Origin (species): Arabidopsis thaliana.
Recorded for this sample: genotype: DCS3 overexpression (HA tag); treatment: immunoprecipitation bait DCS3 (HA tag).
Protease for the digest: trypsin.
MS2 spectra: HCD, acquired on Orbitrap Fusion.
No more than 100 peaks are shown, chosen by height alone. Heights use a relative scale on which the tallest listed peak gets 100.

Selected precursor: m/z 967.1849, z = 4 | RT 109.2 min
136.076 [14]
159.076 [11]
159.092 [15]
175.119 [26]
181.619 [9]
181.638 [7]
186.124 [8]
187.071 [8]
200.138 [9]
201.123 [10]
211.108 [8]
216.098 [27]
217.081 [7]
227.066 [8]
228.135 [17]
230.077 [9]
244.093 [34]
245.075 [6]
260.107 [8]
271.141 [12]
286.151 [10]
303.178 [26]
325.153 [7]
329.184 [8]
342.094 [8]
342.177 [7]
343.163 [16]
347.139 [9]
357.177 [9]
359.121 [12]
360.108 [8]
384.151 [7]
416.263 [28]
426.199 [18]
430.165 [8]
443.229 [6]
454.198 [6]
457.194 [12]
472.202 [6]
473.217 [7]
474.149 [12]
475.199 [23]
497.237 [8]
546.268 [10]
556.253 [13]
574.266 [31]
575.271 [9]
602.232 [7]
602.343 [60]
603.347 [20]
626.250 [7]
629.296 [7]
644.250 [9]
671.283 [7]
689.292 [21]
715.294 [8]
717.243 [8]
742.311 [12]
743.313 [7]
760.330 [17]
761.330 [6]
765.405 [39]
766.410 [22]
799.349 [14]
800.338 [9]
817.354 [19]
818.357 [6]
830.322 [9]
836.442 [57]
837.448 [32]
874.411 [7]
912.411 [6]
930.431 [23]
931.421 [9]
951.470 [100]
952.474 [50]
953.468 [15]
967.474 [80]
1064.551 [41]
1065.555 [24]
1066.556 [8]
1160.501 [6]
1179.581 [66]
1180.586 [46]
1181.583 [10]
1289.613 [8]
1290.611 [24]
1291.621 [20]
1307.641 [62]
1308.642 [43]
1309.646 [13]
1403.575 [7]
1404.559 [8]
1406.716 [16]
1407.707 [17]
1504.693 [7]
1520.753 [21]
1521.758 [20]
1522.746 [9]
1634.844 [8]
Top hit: TGGMQVDAGINDEDAGDANEGTNLNVQDIDAYWLQR 0.99
Chemical formula: C160H245N47O63S; Explained intensity: 77%; Backbone bonds with an ion: 22 of 35; Residues whose order the peaks leave open: T1-G2, N11-D14, A15-L24
Ion assignments: 175.12 y1+, 303.18 y2+, 416.26 y3+, 602.34 y4+, 765.41 y5+, 836.44 y6+, 951.47 y7+, 1064.55 y8+, 1179.58 y9+, 1307.64 y10+, 1406.72 y11+, 1520.75 y12+, 159.08 b2+, 216.10 b3+, 347.14 b4+, 475.20 b5+, 574.27 b6+, 689.29 b7+, 760.33 b8+, 817.35 b9+, 930.43 b10+, 1403.58 b14+, 286.15 y2-NH3+, 1290.61 y10-NH3+, 556.25 b6-H2O+, 671.28 b7-H2O+, 799.35 b9-H2O+, 546.27 a6+, 187.07 int(DA), 200.14 int(QV-CO), 217.08 int(DE-CO), 227.07 int(DE-H2O), 228.14 int(QV), 230.08 int(ND), 244.09 int(NE), 245.08 int(DE), 260.11 int(MQ), 329.18 int(TNL), 342.18 int(NLN), 343.16 int(QVD), 357.18 int(QDI), 359.12 int(NDE), 443.23 int(TNLN), 472.20 int(INDE), 474.15 int(NDED), 136.08 Y immonium, 159.09 W immonium, 575.27 b6+ isotope, 603.35 y4+ isotope, 761.33 b8+ isotope, 766.41 y5+ isotope, 818.36 b9+ isotope, 837.45 y6+ isotope, 952.47 y7+ isotope, 1065.56 y8+ isotope, 1066.56 y8+ 2nd isotope, 1180.59 y9+ isotope, 1181.58 y9+ 2nd isotope, 1291.62 y10-NH3+ isotope, 1308.64 y10+ isotope, 1309.65 y10+ 2nd isotope, 1521.76 y12+ isotope